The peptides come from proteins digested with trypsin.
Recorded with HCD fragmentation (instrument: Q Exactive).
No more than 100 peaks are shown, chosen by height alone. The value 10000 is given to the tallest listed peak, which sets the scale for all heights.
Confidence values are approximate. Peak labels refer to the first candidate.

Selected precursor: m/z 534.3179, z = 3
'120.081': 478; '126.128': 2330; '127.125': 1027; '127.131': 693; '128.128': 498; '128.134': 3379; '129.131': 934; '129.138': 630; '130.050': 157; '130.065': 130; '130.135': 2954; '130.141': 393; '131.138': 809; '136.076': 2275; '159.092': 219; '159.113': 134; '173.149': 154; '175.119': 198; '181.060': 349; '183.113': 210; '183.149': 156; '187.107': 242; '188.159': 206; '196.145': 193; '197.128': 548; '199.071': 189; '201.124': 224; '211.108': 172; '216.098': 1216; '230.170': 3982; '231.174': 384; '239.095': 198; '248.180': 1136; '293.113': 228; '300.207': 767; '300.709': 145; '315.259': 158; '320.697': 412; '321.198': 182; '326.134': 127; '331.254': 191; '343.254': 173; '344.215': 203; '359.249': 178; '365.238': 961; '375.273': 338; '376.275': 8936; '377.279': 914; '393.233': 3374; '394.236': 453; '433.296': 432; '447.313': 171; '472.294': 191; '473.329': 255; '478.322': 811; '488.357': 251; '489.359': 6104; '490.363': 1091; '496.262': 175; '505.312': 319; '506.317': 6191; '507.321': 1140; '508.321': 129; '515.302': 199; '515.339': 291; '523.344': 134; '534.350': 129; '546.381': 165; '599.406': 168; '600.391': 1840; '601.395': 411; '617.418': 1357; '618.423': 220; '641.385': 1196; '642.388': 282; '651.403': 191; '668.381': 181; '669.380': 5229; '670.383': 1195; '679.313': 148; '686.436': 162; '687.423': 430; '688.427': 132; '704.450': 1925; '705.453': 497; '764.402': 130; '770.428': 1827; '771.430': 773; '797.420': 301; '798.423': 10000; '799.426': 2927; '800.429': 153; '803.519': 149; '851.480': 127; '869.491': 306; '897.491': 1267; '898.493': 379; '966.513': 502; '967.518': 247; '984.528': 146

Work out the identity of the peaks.
126.13 = tag reporter; 127.13 = tag reporter; 127.13 = tag reporter; 128.13 = tag reporter; 128.13 = tag reporter; 129.13 = tag reporter; 129.14 = tag reporter; 130.14 = tag reporter; 130.14 = tag reporter; 131.14 = tag reporter; 136.08 = Y immonium; 159.11 = VS-CO internal; 187.11 = VS internal; 216.10 = SQ internal; 230.17 = cleaved tag; 231.17 = cleaved tag isotope; 293.11 = YE internal; 344.22 = y4-NH3++; 359.25 = y1-NH3+; 365.24 = a1+; 376.28 = y1+; 377.28 = y1+ isotope; 393.23 = b1+; 394.24 = b1+ isotope; 478.32 = a2+; 489.36 = y2+; 490.36 = y2+ isotope; 506.32 = b2+; 507.32 = b2+ isotope; 508.32 = b2+ 2nd isotope; 599.41 = y3-H2O+; 600.39 = y3-NH3+; 601.40 = y3-NH3+ isotope; 617.42 = y3+; 618.42 = y3+ isotope; 641.39 = a3+; 642.39 = a3+ isotope; 669.38 = b3+; 670.38 = b3+ isotope; 686.44 = y4-H2O+; 687.42 = y4-NH3+; 688.43 = y4-NH3+ isotope; 704.45 = y4+; 705.45 = y4+ isotope; 770.43 = a4+; 771.43 = a4+ isotope; 798.42 = b4+; 799.43 = b4+ isotope; 800.43 = b4+ 2nd isotope; 803.52 = y5+; 869.49 = a5+; 897.49 = b5+; 898.49 = b5+ isotope; 966.51 = b6-H2O+; 967.52 = b6-H2O+ isotope; 984.53 = b6+

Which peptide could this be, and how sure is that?
[+229.1629]-YLYEVSQLK[+229.1629]
Certainty: 0.99

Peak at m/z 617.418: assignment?
That's y3+ at m/z 617.418, in other words the last 3 residues (QLK), charge 1+.